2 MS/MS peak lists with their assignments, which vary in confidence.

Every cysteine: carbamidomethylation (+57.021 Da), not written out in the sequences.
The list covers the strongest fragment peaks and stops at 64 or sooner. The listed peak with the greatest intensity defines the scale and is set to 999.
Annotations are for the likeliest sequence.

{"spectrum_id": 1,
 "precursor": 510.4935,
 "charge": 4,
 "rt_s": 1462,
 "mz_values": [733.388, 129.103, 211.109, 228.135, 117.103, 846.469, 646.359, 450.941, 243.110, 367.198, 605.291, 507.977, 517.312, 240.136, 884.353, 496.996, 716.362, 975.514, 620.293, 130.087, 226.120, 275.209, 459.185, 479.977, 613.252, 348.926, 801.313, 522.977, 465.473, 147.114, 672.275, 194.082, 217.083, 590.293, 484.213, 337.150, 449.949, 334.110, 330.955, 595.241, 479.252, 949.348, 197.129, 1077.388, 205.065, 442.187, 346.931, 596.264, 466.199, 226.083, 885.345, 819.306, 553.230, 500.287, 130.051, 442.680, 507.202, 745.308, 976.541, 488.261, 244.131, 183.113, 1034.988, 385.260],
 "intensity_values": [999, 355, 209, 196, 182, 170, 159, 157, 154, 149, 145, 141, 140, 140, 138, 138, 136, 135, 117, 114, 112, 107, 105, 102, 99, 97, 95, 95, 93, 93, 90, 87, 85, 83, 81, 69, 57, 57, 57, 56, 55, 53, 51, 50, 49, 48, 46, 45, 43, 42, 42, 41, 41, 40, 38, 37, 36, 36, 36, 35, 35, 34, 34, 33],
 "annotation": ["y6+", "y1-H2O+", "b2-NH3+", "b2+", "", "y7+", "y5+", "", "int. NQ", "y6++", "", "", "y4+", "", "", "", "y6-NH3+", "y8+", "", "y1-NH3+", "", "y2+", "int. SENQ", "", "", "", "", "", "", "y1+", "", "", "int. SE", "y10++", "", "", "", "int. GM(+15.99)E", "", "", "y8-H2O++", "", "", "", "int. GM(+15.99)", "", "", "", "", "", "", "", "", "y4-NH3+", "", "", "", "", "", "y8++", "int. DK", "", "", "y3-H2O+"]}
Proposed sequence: VQEDKEMGM(+15.99)EISENQKK [fairly high] or VQEDKEM(+15.99)GMEISENQKK [very low]
These differ only in where the modification sits.
Mods: oxidation on M9
Formula: C82H139N23O33S2
Monoisotopic mass: 2037.9347 Da
Protein: Spermatogenesis-associated protein 13 (SPATA13, Q96N96)
Taxon: Homo sapiens
Observed mass: 2037.945 Da

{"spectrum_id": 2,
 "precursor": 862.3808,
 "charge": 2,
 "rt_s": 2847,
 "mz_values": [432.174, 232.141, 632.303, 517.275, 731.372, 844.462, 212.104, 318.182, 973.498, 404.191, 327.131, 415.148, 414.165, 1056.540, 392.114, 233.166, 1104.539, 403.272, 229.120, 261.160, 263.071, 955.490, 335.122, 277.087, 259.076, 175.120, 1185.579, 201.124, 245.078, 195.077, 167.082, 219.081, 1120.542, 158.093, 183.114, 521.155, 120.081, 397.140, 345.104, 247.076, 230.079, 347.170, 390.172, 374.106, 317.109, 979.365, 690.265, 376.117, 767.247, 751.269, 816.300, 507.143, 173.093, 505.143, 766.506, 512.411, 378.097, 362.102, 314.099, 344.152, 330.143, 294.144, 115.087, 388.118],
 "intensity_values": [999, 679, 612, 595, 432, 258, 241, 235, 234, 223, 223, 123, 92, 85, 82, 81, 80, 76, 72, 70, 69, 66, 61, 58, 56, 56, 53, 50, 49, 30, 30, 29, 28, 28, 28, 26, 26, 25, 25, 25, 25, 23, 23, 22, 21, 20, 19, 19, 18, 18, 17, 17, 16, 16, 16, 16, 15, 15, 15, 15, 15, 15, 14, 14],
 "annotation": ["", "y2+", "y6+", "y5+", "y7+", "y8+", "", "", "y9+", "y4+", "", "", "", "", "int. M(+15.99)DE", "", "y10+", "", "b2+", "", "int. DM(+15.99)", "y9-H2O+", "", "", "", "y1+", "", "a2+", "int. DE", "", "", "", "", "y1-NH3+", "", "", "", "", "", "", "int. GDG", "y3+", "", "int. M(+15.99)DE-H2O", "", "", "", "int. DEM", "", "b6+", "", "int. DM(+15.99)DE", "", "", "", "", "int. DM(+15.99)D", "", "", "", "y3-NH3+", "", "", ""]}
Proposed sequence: LDM(+15.99)DEMELVDLGDGR [low] or LDMDEM(+15.99)ELVDLGDGR [very low]
These differ only in where the modification sits.
Protein: Spermatogenesis-associated protein 13 (SPATA13, Q96N96)
Taxon: Homo sapiens
Observed mass: 1722.747 Da

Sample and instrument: The sample is from Homo sapiens. Proteolysis: trypsin. Fragmentation used: HCD.